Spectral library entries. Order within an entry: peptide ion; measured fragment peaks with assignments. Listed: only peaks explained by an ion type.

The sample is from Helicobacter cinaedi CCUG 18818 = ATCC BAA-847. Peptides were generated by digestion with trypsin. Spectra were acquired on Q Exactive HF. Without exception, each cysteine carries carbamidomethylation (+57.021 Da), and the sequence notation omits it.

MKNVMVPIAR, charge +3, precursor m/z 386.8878
104.053 12 imm M
175.119 34 y1
183.149 20 internal PI-28
211.144 9 internal PI
214.119 7 internal NV
228.650 25 y4^2
229.130 7 y2-17
246.156 13 y2
345.158 6 internal NVM
359.240 23 y3
439.266 7 y4-17
456.230 5 b4-17
456.293 100 y4
473.255 12 b4
555.365 8 y5
604.294 8 b5
Confidence in the match: 98%

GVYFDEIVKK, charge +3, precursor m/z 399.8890
120.081 35 imm F
129.102 100 a2
130.087 5 y1-17
136.076 97 imm Y
147.113 9 y1
157.097 8 b2
215.139 2 internal EI-28
228.171 10 internal VK
235.108 4 internal FD-28
243.134 2 internal EI
245.077 12 internal DE
257.197 4 y2-18
263.103 6 internal FD
275.207 15 y2
283.144 34 internal YF-28
311.139 4 internal YF
358.161 15 internal DEI
366.215 2 y6^2
374.276 10 y3
392.145 9 internal FDE
426.165 3 internal YFD
439.754 6 y7^2
457.231 4 internal DEIV
487.361 5 y4
505.232 4 internal FDEI
555.204 2 internal YFDE
616.403 9 y5
731.431 28 y6
878.497 15 y7
Confidence in the match: 99%